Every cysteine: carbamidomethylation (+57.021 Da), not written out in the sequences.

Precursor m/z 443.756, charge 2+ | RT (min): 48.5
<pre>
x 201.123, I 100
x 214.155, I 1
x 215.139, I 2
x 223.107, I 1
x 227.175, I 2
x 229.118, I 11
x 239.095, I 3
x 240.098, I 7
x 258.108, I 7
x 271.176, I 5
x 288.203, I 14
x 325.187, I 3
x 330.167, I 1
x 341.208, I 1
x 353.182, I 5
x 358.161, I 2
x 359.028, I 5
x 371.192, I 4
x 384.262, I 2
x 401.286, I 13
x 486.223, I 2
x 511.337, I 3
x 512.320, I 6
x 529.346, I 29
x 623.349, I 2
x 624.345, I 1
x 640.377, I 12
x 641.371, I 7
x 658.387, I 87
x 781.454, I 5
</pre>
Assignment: DIEQIIR (98%)
Elemental formula: C38H67N11O13
Calculated mass: 885.4920 Da
Residues the ladder does not order: D1-I2, I6-R7
Interpreted peaks:
m/z 201.123: a2
m/z 658.387: y5
m/z 529.346: y4
m/z 288.203: y2
m/z 401.286: y3
m/z 640.377: y5-H2O
m/z 229.118: b2
m/z 258.108: internal EQ
m/z 240.098: internal EQ-H2O
m/z 512.320: y4-NH3
m/z 271.176: y2-NH3
m/z 353.182: internal IEQ-H2O
m/z 371.192: internal IEQ
m/z 511.337: y4-H2O
m/z 358.161: b3
m/z 227.175: internal II
m/z 486.223: b4
m/z 384.262: y3-NH3
m/z 330.167: a3

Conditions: The sample is from Homo sapiens. Experimental condition: strain: HEK293T; material: cells; genotype: wild type. Cleaved with trypsin. Instrument used: Q Exactive. Fragmentation used: HCD.